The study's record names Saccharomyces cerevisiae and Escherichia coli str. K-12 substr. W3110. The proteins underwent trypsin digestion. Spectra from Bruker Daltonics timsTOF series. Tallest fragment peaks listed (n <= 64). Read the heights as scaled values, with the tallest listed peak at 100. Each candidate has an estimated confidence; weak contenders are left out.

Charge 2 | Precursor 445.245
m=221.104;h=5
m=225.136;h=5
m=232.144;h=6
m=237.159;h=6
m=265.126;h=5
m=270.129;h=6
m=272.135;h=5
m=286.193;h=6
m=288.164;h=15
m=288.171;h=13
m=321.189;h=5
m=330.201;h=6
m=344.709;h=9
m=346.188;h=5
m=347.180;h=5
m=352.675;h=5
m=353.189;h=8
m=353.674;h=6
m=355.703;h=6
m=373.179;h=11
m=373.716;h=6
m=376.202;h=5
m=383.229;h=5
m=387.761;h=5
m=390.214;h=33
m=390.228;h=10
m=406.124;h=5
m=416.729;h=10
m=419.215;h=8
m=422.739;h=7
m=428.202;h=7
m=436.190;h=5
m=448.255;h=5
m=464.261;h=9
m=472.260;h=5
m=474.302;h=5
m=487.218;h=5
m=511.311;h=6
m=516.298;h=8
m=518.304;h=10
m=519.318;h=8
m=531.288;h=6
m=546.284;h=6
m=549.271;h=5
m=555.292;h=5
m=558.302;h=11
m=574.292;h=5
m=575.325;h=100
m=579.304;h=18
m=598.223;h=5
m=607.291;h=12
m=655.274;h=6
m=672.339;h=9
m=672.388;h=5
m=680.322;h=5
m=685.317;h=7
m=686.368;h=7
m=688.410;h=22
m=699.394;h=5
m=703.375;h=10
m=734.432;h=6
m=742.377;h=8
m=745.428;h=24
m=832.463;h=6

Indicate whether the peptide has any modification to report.
No, there is none to report.

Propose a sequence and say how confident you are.
#1 GSGLGKTGGR - very high

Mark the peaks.
232.144: y2+
272.135: y3-NH3+
288.164: y6++
344.709: y7++
373.179: y4-NH3+
390.214: y4+
416.729: y9++
518.304: y5+
558.302: y6-NH3+
575.325: y6+
688.410: y7+
745.428: y8+
832.463: y9+

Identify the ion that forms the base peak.
Identity of m/z 575.325: y6+ - the last 6 residues (GKTGGR), charge 1+.

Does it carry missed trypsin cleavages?
After K6; 1 in total.

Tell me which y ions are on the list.
y2, y4, y5, y6, y7, y8 and y9.

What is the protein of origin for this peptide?
Large ribosomal subunit protein uL15 (rplO, P66072, Escherichia coli), residues 24 to 33.